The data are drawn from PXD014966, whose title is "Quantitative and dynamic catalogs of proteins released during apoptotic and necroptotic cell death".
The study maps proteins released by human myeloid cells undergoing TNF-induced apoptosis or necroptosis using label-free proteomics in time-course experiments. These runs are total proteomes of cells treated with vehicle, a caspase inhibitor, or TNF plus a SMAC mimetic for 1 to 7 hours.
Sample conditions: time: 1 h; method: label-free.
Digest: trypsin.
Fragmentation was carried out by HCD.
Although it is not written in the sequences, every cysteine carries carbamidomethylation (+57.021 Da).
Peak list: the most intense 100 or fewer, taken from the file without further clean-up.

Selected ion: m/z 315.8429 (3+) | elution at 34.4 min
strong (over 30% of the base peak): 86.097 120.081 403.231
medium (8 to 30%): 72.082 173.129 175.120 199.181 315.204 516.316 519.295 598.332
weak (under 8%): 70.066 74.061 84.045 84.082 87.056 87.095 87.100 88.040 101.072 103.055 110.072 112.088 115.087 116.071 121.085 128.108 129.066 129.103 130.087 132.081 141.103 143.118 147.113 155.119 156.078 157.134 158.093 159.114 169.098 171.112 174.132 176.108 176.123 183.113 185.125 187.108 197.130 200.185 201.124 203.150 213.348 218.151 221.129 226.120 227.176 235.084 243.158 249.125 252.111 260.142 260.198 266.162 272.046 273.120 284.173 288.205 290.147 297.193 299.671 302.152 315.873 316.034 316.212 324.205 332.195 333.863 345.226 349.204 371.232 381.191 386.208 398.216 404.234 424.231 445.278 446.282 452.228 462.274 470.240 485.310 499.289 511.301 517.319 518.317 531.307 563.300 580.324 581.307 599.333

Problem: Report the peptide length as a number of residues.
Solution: Number of residues: 8.

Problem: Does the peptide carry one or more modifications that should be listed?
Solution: No, none.

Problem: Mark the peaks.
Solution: 86.097 is immonium L/I | 120.081 is immonium F | 173.129 is int(TV-CO) | 72.082 is immonium V | 598.332 is y5+ | 129.103 is y1-H2O+ | 84.082 is immonium K-NH3 | 147.113 is y1+ | 201.124 is int(TV) | 110.072 is immonium H | 87.100 is immonium L/I isotope | 74.061 is y1++ | 221.129 is a2+ | 121.085 is immonium F isotope | 284.173 is y2+ | 130.087 is y1-NH3+ | 398.216 is y3+ | 183.113 is int(TV-H2O) | 599.333 is y5+ isotope | 266.162 is y2-H2O+ | 169.098 is int(VS-H2O) | 174.132 is int(TV-CO) isotope | 252.111 is int(NH) | 581.307 is y5-NH3+ | 187.108 is int(VS) | 511.301 is y4+ | 299.671 is y5++ | 452.228 is int(SLNH) | 159.114 is int(VS-CO) | 87.056 is immonium N | 580.324 is y5-H2O+ | 249.125 is b2+ | 381.191 is y3-NH3+ | 349.204 is y6++

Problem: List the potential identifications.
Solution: FTVSLNHK (0.99)